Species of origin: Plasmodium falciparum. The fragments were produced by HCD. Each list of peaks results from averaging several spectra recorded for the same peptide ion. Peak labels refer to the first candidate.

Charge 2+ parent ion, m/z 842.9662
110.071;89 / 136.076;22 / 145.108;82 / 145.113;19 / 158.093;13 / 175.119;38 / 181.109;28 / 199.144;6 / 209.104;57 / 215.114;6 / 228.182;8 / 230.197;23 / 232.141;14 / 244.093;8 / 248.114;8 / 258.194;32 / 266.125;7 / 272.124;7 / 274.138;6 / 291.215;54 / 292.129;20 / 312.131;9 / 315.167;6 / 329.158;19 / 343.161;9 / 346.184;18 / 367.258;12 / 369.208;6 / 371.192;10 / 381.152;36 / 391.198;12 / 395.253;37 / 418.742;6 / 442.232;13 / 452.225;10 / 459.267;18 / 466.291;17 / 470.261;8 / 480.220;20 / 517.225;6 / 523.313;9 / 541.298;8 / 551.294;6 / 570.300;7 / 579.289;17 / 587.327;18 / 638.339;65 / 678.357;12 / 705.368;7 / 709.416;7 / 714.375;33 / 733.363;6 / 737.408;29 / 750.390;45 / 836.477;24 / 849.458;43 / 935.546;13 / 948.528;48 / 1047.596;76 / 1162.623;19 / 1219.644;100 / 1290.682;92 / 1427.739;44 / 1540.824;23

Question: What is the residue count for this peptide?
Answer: The peptide has 14 residues.

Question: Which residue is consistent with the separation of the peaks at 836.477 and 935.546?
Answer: Subtraction gives 99.069, which matches the residue mass of valine (V) (99.068).

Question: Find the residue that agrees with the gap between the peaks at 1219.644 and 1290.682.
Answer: The gap comes to 71.038. The residue that fits is alanine (A), residue mass 71.037.

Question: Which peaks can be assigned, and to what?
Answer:
* 175.119 = y_1 +R
* 232.141 = y_2 +G
* 346.184 = y_3 +N
* 459.267 = y_4 +I
* 587.327 = y_5 +Q
* 750.390 = y_6 +Y
* 849.458 = y_7 +V
* 948.528 = y_8 +V
* 1047.596 = y_9 +V
* 1162.623 = y_10 +D
* 1219.644 = y_11 +G
* 1290.682 = y_12 +A
* 1427.739 = y_13 +H
* 714.375 = y_13^2+
* 258.194 = b_1 +[+144.1021]-I
* 395.253 = b_2 +H
* 466.291 = b_3 +A
* 523.313 = b_4 +G
* 638.339 = b_5 +D
* 737.408 = b_6 +V
* 836.477 = b_7 +V
* 418.742 = b_7^2+
* 935.546 = b_8 +V
* 158.093 = y_1-17
* 215.114 = y_2-17
* 329.158 = y_3-17
* 570.300 = y_5-17
* 733.363 = y_6-17
* 705.368 = y_13-18^2+
* 230.197 = a_1
* 367.258 = a_2
* 709.416 = a_6
* 181.109 = internal HA-28
* 199.144 = internal VV
* 209.104 = internal HA
* 244.093 = internal AGD
* 266.125 = internal HAG
* 272.124 = internal GDV
* 292.129 = internal YQ
* 343.161 = internal AGDV
* 371.192 = internal GDVV
* 381.152 = internal HAGD
* 391.198 = internal VYQ
* 110.071 = Imm-H
* 136.076 = Imm-Y
* 145.108 = cleaved tag

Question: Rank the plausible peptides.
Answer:
1. [+144.1021]-IHAGDVVVYQINGR 0.99

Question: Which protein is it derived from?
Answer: Signal peptidase complex catalytic subunit SEC11 (SEC11, Q8IE14), residues 82 to 95.